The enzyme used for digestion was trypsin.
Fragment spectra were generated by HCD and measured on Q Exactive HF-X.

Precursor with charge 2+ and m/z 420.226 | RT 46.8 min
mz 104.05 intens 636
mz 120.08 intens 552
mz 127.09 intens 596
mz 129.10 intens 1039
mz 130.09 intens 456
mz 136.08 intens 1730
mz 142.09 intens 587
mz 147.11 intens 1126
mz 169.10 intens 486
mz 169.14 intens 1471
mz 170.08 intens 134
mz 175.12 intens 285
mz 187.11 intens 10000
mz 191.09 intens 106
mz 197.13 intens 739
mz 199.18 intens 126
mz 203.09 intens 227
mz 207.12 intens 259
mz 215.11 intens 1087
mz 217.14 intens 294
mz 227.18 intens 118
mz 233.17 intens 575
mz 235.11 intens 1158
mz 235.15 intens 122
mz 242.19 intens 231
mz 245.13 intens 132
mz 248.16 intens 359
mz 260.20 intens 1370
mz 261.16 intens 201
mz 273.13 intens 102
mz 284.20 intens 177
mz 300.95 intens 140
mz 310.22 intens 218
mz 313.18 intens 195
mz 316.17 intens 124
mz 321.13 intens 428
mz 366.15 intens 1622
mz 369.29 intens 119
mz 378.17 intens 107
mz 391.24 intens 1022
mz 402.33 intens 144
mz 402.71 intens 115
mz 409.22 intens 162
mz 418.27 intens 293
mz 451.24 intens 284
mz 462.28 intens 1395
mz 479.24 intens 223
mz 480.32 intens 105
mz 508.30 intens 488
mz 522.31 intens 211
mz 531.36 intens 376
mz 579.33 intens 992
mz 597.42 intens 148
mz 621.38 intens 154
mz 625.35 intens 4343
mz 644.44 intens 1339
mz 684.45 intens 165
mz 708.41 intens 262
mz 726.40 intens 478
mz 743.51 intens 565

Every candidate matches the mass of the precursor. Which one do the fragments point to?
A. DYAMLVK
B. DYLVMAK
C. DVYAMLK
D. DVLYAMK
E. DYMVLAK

Option C. b and y ion matches: 1 for A, 1 for B, 8 for C, 4 for D and 1 for E.

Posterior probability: 99%
Marked peaks:
| m/z | ion |
|---|---|
| 187.11 | a2 |
| 625.35 | y5 |
| 136.08 | imm Y |
| 366.15 | internal YAM |
| 462.28 | y4 |
| 260.20 | y2 |
| 235.11 | internal YA |
| 147.11 | y1 |
| 215.11 | b2 |
| 129.10 | y1-H2O |
| 391.24 | y3 |
| 104.05 | imm M |
| 130.09 | y1-NH3 |
| 217.14 | internal ML-CO |
| 207.12 | internal YA-CO |
| 242.19 | y2-H2O |
| 203.09 | internal AM |
| 479.24 | internal YAML |
| 313.18 | y5++ |
| 245.13 | internal ML |
| 316.17 | internal AML |
| 378.17 | b3 |